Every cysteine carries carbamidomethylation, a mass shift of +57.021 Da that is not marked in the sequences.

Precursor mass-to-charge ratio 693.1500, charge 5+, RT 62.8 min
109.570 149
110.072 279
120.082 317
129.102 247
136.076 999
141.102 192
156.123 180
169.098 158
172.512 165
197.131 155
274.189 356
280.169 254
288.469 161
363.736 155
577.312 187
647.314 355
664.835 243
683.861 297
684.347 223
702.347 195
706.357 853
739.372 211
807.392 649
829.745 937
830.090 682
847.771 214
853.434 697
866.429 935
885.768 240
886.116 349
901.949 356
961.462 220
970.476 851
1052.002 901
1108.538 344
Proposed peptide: SRGIYETPAGTILYHAHLDIEAFTMDREVR
Assignment confidence: probable
Lower-ranked matches: none found
Calculated mass: 3460.7198 Da
Error: -1.8 ppm
Matched intensity: 75%
Backbone bonds with an ion: 12 of 29
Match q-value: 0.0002
Protein match: Argininosuccinate synthase (ASS1, P00966)
Position in protein: 278-307
Species: Homo sapiens
Precursor neutral mass: 3460.714 Da
Stretches of unproven order: S1-Y5, G10-I12, H17-D26, R27-E28, V29-R30
Labelled peaks: 110.07 (immonium H) | 120.08 (immonium F) | 136.08 (immonium Y) | 141.10 (internal PA-CO) | 169.10 (internal PA) | 274.19 (y2) | 280.17 (y4++) | 577.31 (b5) | 647.31 (y16+++) | 706.36 (b6) | 739.37 (y18+++) | 807.39 (b7) | 829.75 (y21+++) | 853.43 (y22+++) | 866.43 (y14++) | 885.77 (y23+++) | 901.95 (y15++) | 961.46 (y16-H2O++) | 970.48 (y16++) | 1052.00 (y17++) | 1108.54 (y18++)

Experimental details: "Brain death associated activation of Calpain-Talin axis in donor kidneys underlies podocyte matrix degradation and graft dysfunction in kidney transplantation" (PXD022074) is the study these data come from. This sample is of Homo sapiens origin. Proteins were proteolysed with trypsin. The instrument used was Q Exactive HF.